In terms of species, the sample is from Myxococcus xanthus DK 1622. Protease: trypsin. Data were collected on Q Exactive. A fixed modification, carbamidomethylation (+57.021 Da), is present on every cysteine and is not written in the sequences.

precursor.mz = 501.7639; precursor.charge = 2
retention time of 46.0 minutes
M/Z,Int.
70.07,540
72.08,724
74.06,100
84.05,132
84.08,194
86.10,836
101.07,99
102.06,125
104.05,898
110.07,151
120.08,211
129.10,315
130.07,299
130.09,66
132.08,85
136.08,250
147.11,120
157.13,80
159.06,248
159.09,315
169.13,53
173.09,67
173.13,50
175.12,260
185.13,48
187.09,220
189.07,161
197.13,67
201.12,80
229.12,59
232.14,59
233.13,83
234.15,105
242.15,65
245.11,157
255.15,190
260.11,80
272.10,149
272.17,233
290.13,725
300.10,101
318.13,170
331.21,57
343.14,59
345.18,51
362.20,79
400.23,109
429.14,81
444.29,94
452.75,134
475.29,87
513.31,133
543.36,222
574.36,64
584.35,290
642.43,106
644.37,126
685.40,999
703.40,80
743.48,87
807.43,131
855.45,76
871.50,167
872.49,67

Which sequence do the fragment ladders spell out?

The neutral mass is 1001.513 Da for the 2+ precursor at m/z 501.7639.

Reading the y ions from the C-terminus, with water plus a proton (19.018) as the start:
y1 175.12: +156.10 = R
y2 272.17: +97.05 = P
y3 400.23: +128.06 = Q
y4 513.31: +113.08 = L/I
y5 584.35: +71.04 = A
y6 685.40: +101.05 = T
Subtracting the last y ion from MH+: 317.12 = tentatively M + W, order unknown

Combined: [317.12 Da]TALQPR. These steps give only the mass of each gap. Any L could be I.

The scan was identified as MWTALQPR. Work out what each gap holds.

- MW: calculated 317.120, observed 317.12
Calculated mass 1001.512 Da; observed 1001.513 Da.

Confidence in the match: 0.99
Peak annotations: 70.07 -> Imm-P; 74.06 -> Imm-T; 84.05 -> Imm-Q-NH3; 86.10 -> Imm-L/I; 101.07 -> Imm-Q; 104.05 -> Imm-M; 157.13 -> AL-CO internal; 159.09 -> Imm-W; 173.09 -> TA internal; 175.12 -> y1; 185.13 -> AL internal; 242.15 -> LQ internal; 255.15 -> y2-NH3; 272.17 -> y2; 290.13 -> a2; 318.13 -> b2; 400.23 -> y3; 513.31 -> y4; 584.35 -> y5; 685.40 -> y6
Probable co-eluting peptide: MGATVVLVGR/2 at m/z 501.79, with 189.07 -> b2; 232.14 -> y2; 260.11 -> b3; 331.21 -> y3; 444.29 -> y4; 543.36 -> y5; 642.43 -> y6; 743.48 -> y7